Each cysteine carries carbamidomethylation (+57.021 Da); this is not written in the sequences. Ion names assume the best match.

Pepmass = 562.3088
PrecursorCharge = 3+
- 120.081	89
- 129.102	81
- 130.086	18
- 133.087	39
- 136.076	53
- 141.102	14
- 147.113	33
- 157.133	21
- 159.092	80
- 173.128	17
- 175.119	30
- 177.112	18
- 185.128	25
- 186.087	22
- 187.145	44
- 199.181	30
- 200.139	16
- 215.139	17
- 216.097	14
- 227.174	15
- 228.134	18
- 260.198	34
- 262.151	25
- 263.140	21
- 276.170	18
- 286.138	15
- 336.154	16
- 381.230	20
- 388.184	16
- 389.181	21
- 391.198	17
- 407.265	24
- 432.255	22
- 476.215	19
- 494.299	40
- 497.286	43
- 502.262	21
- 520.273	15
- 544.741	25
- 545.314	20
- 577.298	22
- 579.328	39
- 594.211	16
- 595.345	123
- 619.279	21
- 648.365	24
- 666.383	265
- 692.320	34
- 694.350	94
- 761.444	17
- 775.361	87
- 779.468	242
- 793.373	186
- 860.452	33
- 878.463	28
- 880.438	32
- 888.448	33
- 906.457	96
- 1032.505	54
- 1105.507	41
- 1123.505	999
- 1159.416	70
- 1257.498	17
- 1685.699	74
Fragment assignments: {"y_1 +K": 147.113, "y_2 +L": 260.198, "y_3 +F": 407.265, "y_4 +S": 494.299, "y_5 +T": 595.345, "y_6 +A": 666.383, "y_7 +L": 779.468, "b_2 +FK": 276.170, "b_3 +D": 391.198, "b_5 +SV": 577.298, "b_6 +D": 692.320, "b_7 +T": 793.373, "b_8 +I": 906.457, "y_1-H2O": 129.102, "y_1-NH3": 130.086, "y_6-H2O": 648.365, "y_7-H2O++": 381.230, "b_7-H2O": 775.361, "b_7-H2O++": 388.184, "b_8-H2O": 888.448, "a_8": 878.463, "int(TSF)": 336.154, "F immonium": 120.081}
First choice: FKDSVDTILATSFLK, almost certain
Elemental formula: C78H125N17O24; Precursor mass error: -2.2 ppm; Bonds covered: 12 of 14; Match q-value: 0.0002; Residues the ladder does not order: F1-K2, S4-V5

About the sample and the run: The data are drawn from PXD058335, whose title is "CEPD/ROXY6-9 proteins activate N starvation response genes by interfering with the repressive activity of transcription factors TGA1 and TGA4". Sample source (organism): Arabidopsis thaliana. Sample details: strain: Col-0; material: root; treatment: biotin 150 µM, 1 h; extract: streptavidin pull-down of biotinylated proteins. Proteins were digested with trypsin. Spectra from Q Exactive HF. The peak lists were processed by MaxQuant, which moves fragments of known charge to their 1+ m/z.